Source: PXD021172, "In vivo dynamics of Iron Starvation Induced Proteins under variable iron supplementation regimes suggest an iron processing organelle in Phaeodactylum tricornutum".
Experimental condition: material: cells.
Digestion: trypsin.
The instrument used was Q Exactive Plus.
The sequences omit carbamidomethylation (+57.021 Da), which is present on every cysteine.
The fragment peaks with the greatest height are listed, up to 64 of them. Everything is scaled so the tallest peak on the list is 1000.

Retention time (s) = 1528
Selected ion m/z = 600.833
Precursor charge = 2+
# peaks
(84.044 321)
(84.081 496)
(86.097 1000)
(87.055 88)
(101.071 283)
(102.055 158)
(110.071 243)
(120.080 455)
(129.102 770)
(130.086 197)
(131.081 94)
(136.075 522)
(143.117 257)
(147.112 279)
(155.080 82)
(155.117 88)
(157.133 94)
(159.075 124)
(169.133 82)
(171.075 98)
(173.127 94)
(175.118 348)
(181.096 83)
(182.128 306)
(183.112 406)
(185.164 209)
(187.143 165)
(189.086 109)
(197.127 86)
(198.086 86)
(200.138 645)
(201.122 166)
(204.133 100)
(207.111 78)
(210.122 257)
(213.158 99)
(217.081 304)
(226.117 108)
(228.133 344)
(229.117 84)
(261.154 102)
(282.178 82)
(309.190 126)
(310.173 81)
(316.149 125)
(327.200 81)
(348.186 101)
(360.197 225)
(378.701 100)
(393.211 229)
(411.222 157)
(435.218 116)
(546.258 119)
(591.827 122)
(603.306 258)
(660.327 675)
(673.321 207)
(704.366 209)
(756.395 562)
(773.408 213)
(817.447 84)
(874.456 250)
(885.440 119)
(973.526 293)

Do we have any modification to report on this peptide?
No, nothing to report.

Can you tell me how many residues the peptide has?
12 residues in total.

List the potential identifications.
QVVTLGPASSNK - almost certain, 99%

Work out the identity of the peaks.
imm. Q-17 84.044
imm. K-17 84.081
imm. L/I 86.097
imm. N 87.055
a1 101.071
y1-18 129.102
y1-17 130.086
internal-AS-28 131.081
y1 147.112
internal-GP 155.080
internal-AS 159.075
internal-VT-28 173.127
internal-VT-18 183.112
a2 200.138
internal-VT 201.122
b2-18 210.122
internal-GPA 226.117
b2 228.133
y2 261.154
b3-18 309.190
b3-17 310.173
b3 327.200
y3 348.186
b4-17 411.222
y4 435.218
precursor-18^2 591.827
y6 603.306
y7 660.327
y8 773.408
y9 874.456
y10 973.526

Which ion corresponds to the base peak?
Assignment for m/z 86.097: imm. L/I, i.e. the immonium ion of leucine or isoleucine.

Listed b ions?
b2 and b3.

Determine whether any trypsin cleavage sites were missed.
There are none.